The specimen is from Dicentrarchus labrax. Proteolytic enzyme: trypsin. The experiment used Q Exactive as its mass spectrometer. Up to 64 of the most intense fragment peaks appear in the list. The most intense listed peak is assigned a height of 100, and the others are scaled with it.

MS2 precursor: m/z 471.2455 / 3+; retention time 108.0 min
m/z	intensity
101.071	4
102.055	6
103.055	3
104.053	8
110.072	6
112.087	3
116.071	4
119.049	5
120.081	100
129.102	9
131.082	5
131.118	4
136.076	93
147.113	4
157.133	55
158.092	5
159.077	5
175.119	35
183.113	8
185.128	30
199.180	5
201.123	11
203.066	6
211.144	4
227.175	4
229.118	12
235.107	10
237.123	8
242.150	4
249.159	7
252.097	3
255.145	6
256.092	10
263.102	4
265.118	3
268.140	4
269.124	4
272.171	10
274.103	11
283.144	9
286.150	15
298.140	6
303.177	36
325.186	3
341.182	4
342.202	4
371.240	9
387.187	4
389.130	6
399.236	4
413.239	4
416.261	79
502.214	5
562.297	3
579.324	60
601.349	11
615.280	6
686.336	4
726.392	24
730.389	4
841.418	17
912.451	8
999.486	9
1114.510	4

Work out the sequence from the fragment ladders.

Charge 3+ and m/z 471.2455 put the neutral mass of the precursor at 1410.715 Da.

y ladder, starting at 19.018 for water plus a proton, read from the C-terminus:
y1 175.119: +156.101 = R
y2 303.177: +128.058 = Q
y3 416.261: +113.084 = L/I
y4 579.324: +163.063 = Y
y5 726.392: +147.068 = F
y6 841.418: +115.026 = D
y7 912.451: +71.033 = A
y8 999.486: +87.035 = S
y9 1114.510: +115.024 = D
Last y ion to whole peptide (MH+): 297.21 = a gap, left open

b series from the N-terminal end, starting value H+ (1.007):
b2 185.128: +184.121 = a mass that would fit A + L/I
b4 413.239: +228.111 = a mass that would fit D + L/I, or E + V, or M + P
b? 686.336: +273.097 = a mass that would fit C(+57.02) + L/I, or S + W

The complement of y 1114.510 lies 113.09 from b 185.128: L/I

Partial sequence: {184.121}LDSADFYLQR. Mass does not tell L from I, so L stands for either.

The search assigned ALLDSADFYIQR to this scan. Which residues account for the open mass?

184.121 Da is AL, whose residues add up to 184.121.
Total: 1410.714 Da calculated, 1410.715 Da from the precursor.

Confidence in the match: 99%
Annotation: {"Imm-F": 120.081, "Imm-Y": 136.076, "y3": 416.261, "y4": 579.324, "a2": 157.133, "y2": 303.177, "y1": 175.119, "b2": 185.128, "y5": 726.392, "y6": 841.418, "y2-NH3": 286.150, "internal-LD": 229.118, "internal-DSA": 274.103, "internal-LD-CO": 201.123, "internal-DSA-H2O": 256.092, "internal-DF-CO": 235.107, "y8": 999.486, "y7": 912.451, "internal-DSAD": 389.130, "internal-DS": 203.066, "internal-SA-CO": 131.082, "internal-LL-CO": 199.180, "internal-SA": 159.077, "y1-NH3": 158.092, "internal-LDSA": 387.187, "internal-LL": 227.175, "b7": 686.336, "b4": 413.239, "internal-DF": 263.102, "y9": 1114.510, "y3-NH3": 399.236, "internal-IQ": 242.150, "Imm-Q": 101.071, "internal-LLD": 342.202, "y4-NH3": 562.297, "Imm-R-NH3": 112.087}